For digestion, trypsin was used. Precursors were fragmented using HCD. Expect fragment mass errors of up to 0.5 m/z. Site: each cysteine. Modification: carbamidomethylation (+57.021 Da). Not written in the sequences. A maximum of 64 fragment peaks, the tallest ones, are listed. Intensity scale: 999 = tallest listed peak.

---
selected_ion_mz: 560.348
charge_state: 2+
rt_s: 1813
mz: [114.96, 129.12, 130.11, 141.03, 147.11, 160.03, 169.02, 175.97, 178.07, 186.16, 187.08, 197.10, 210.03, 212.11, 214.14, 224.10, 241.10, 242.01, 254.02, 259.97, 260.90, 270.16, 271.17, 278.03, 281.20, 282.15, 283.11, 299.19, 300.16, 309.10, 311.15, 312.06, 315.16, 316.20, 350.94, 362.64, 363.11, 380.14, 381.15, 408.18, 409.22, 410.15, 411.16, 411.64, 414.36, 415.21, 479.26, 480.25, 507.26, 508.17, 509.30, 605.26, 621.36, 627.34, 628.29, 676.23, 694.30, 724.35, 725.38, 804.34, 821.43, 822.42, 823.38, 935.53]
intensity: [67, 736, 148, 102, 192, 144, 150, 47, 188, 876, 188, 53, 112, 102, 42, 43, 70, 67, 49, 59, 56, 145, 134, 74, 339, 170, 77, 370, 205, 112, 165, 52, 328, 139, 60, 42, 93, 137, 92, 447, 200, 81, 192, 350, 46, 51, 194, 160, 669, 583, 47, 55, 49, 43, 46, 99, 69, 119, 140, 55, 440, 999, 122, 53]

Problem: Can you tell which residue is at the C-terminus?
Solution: K, that is, lysine.

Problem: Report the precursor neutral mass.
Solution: 1118.681 Da, where the mass equals 2 times (m/z − 1.00728).

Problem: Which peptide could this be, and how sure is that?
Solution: GKIPPNVVPAK
P(correct): 99%

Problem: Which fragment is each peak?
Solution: 129.12 y1-H2O | 147.11 y1 | 169.02 b2-NH3 | 186.16 b2 | 281.20 b3-H2O | 299.19 b3 | 315.16 y3 | 362.64 y7^2 | 411.64 y8^2 | 414.36 y4 | 627.34 y6 | 724.35 y7 | 821.43 y8

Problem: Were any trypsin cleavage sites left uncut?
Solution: 1, located after K2.

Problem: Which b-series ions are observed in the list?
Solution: b2 and b3.

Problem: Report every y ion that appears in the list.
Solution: y1, y3, y4, y6, y7 and y8.